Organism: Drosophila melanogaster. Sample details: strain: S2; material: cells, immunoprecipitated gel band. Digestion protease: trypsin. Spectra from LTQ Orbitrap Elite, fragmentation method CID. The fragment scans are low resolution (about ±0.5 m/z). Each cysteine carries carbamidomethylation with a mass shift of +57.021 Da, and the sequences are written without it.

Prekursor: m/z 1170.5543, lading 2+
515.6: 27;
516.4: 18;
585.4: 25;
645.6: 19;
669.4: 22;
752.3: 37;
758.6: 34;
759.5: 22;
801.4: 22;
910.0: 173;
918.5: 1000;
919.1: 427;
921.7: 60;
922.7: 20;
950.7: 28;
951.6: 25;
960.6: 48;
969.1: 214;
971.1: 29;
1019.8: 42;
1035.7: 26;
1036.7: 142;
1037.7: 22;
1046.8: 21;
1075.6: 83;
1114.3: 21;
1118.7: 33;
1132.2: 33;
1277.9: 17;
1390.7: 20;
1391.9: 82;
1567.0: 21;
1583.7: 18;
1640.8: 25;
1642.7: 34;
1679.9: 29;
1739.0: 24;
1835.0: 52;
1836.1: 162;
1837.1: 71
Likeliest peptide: SSTETPPSYNQLNYNENLLR 0.90
Modifications: none | Elemental formula: C100H154N28O37 | Calculated mass: 2339.1030 Da | Backbone bonds with an ion: 6 of 19 | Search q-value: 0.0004 | Neutral mass: 2339.094 Da
What each peak is:
515.6 → y4
758.6 → y6
921.7 → y7
1035.7 → y8
1390.7 → y11
1835.0 → y15
950.7 → b9
585.4 → b6-H2O
1046.8 → b10-H2O
1679.9 → b15-NH3
1036.7 → a10
1391.9 → a13